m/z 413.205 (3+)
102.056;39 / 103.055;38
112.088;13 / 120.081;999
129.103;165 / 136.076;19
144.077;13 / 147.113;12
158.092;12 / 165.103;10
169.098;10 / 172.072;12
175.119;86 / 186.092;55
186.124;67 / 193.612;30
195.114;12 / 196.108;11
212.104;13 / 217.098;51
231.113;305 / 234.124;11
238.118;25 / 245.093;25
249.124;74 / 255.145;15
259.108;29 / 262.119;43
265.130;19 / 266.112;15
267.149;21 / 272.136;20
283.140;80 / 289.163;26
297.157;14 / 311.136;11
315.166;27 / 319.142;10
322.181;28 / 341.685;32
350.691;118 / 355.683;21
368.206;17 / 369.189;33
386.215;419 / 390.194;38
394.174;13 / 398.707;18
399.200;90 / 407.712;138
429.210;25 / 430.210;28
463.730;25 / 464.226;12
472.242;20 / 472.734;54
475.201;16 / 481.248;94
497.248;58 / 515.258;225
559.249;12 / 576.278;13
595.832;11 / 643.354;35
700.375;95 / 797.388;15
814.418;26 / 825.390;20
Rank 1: EFFNGKEPNR [secure, 99%]
PTMs: none
Elemental formula: C55H80N16O17
Explained intensity: 74%
Cleavages seen: 8 of 9
Peak annotations: a(1) = 102.06, immonium R-NH3 = 112.09, immonium F = 120.08, internal NG-CO = 144.08, y(1)-NH3 = 158.09, internal NG = 172.07, y(1) = 175.12, internal GK = 186.12, y(3)²⁺ = 193.61, internal PN = 212.10, internal FN-CO = 234.12, a(2) = 249.12, b(2)-H2O = 259.11, internal FN = 262.12, y(2)-NH3 = 272.14, y(2) = 289.16, internal GKE-H2O = 297.16, internal GKE = 315.17, internal FNG = 319.14, y(5)²⁺ = 322.18, y(6)-H2O²⁺ = 341.69, y(6)²⁺ = 350.69, y(3)-H2O = 368.21, y(3)-NH3 = 369.19, y(3) = 386.22, y(7)-H2O²⁺ = 398.71, y(7)-NH3²⁺ = 399.20, y(7)²⁺ = 407.71, internal NGKE = 429.21, y(8)-H2O²⁺ = 472.24, y(8)-NH3²⁺ = 472.73, y(8)²⁺ = 481.25, y(4)-H2O = 497.25, y(4) = 515.26, y(5) = 643.35, y(6) = 700.38, y(7)-NH3 = 797.39, y(7) = 814.42

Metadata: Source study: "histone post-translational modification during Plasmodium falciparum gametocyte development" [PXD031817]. Sample organism: Plasmodium falciparum 3D7. Saponin-released gametocytes lysed in Triton buffer; histones acid-extracted (0.25 M HCl), TCA-precipitated, separated by SDS-PAGE, three gel slices digested with trypsin, chymotrypsin or elastase; NanoAcquity nanoLC coupled to Q Exactive Plus Orbitrap MS/MS. Experimental condition: strain: 3D7; material: gametocytes; extract: acid-extracted histones, in-gel digest. Proteins were subjected to digestion with trypsin. MS used: Q Exactive Plus.